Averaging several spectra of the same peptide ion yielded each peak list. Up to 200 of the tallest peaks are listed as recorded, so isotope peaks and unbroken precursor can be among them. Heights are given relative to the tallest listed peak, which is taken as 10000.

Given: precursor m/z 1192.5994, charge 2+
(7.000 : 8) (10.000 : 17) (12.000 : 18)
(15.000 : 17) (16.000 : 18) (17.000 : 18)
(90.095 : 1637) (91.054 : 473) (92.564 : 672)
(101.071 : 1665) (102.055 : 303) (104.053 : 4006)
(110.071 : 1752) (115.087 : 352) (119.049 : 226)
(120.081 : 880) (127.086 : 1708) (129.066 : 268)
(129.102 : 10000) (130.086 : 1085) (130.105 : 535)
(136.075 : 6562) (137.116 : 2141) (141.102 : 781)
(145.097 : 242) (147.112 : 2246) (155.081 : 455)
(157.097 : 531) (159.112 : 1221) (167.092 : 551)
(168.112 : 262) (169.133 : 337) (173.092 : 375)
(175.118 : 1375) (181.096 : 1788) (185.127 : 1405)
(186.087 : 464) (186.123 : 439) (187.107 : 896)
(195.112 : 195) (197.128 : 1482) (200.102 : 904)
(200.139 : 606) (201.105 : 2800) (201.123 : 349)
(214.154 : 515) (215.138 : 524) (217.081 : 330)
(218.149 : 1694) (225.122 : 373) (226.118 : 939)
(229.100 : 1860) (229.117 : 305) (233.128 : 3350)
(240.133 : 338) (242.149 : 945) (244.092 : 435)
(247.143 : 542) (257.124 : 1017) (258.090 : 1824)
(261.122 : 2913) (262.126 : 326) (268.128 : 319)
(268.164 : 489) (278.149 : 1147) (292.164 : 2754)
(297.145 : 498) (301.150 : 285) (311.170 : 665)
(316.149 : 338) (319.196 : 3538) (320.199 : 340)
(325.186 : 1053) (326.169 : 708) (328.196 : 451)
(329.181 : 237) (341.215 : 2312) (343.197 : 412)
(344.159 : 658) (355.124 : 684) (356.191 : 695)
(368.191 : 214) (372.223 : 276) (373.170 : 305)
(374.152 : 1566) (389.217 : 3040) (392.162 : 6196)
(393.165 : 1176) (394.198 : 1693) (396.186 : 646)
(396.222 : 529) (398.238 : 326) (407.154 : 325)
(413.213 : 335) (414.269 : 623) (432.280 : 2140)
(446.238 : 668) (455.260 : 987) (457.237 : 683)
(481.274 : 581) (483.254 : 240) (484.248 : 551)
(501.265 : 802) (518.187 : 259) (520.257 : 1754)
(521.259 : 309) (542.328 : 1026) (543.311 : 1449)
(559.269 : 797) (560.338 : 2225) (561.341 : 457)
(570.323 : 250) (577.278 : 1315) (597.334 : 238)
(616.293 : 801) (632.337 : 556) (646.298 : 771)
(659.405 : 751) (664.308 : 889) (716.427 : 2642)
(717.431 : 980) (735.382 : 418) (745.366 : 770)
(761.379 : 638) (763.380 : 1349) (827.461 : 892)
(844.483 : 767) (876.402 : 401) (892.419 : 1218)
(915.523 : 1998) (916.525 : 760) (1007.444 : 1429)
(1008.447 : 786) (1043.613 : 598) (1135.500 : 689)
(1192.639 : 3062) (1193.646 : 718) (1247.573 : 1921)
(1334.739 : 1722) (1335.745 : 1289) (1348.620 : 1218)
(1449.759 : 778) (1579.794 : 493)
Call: M(ox)PYKGDNIN(deam)GAYKAQGVQLTAK
Conf.: very high
Modified residues: oxidation on M1 and deamidation on N9
Formula: C104H166N28O34S
Explained intensity: 44%
Marked peaks: [(101.071, "imm. Q"), (104.053, "imm. M"), (129.102, "y1-H2O"), (130.086, "y1-NH3"), (130.105, "y1-H2O isotope"), (136.075, "imm. Y"), (147.112, "y1"), (181.096, "b2-CH4SO"), (200.139, "y2-H2O"), (201.123, "y2-NH3"), (218.149, "y2"), (244.092, "int(N(deam)GA)"), (257.124, "int(AQG)"), (301.150, "int(KGD)"), (319.196, "y3"), (320.199, "y3 isotope"), (325.186, "int(QLT-H2O)"), (328.196, "int(KAQ)"), (341.215, "int(VQL)"), (343.197, "int(QLT)"), (344.159, "b3-CH4SO"), (356.191, "int(AQGV)"), (389.217, "int(PYK)"), (398.238, "int(GVQL)"), (407.154, "int(N(deam)GAY)"), (413.213, "int(QGVQ)"), (414.269, "y4-H2O"), (432.280, "y4"), (446.238, "int(PYKG)"), (542.328, "y5-H2O"), (543.311, "y5-NH3"), (560.338, "y5"), (561.341, "y5 isotope"), (659.405, "y6"), (716.427, "y7"), (717.431, "y7 isotope"), (827.461, "y8-NH3"), (844.483, "y8"), (915.523, "y9"), (916.525, "y9 isotope"), (1043.613, "y10"), (1334.739, "y13"), (1335.745, "y13 isotope"), (1449.759, "y14")]

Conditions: The biological source of the sample is Escherichia coli. Tandem mass spectra were obtained by HCD.